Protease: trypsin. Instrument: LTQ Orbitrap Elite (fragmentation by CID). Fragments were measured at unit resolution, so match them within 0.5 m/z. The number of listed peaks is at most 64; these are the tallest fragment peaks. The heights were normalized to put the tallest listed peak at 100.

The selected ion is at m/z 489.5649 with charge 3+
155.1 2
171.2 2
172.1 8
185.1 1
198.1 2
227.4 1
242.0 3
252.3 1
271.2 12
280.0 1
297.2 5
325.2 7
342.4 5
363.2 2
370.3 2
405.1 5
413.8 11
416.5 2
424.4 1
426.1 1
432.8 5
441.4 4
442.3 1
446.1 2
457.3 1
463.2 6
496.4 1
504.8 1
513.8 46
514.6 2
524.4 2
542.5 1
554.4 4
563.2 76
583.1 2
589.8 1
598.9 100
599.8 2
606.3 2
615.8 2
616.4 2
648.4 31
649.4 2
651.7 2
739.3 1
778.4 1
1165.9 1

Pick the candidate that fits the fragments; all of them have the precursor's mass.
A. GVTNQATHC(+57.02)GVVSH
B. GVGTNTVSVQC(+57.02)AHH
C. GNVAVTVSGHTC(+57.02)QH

Final answer: C, GNVAVTVSGHTC(+57.02)QH. The matched b and y ions number 6 for A, 1 for B and 13 for C.

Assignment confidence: high, 99%
Peak labels: 598.9 is y11²⁺, 563.2 is y10²⁺, 513.8 is y9²⁺, 648.4 is y12²⁺, 271.2 is b3, 413.8 is y7²⁺, 172.1 is b2, 325.2 is b4-NH3, 463.2 is y8²⁺, 342.4 is b4, 432.8 is y12³⁺, 441.4 is b5, 554.4 is y10-H2O²⁺, 524.4 is b6-H2O, 442.3 is b5 iso1